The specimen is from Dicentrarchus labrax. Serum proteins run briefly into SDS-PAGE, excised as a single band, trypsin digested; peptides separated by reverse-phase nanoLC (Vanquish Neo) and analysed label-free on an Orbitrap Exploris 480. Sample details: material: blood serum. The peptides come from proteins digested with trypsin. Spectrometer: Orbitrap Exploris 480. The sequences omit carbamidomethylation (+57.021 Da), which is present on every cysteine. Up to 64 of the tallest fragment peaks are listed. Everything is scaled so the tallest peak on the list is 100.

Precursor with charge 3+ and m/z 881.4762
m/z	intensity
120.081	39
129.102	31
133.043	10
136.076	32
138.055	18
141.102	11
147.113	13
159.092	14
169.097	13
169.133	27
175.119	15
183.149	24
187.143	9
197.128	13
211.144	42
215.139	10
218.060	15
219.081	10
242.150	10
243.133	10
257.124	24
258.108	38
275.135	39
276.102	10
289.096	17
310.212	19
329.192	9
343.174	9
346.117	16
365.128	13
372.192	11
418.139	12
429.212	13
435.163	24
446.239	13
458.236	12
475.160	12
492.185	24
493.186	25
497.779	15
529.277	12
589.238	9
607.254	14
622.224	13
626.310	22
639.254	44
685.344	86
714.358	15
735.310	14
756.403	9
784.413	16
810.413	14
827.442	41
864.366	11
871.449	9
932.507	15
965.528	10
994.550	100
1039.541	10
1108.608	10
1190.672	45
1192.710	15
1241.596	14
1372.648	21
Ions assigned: 120.08 [imm F], 133.04 [imm C(cam)], 141.10 [a2+], 169.10 [b2+], 175.12 [y1+], 257.12 [int. AAN], 310.21 [int. VPL], 329.19 [y3+], 343.17 [y6++], 458.24 [b5+], 497.78 [y9++], 529.28 [b6+], 626.31 [int. PAIQTD], 685.34 [y6+], 714.36 [b8+], 784.41 [y7+], 810.41 [b9-NH3+], 827.44 [b9+], 994.55 [y9+], 1108.61 [b12+], 1190.67 [y11+]
Hits:
1) APAFAAANIPAIQTDPVPLVPVCPGR, probability 90%
PTMs: only the fixed ones; Theoretical neutral mass: 2641.4050 Da; Precursor error: +0.7 ppm; Matched intensity: 42%; Cleavages seen: 12 of 25; Protein: Cystatin fetuin-A-type domain-containing protein (A0A8C4HHJ3)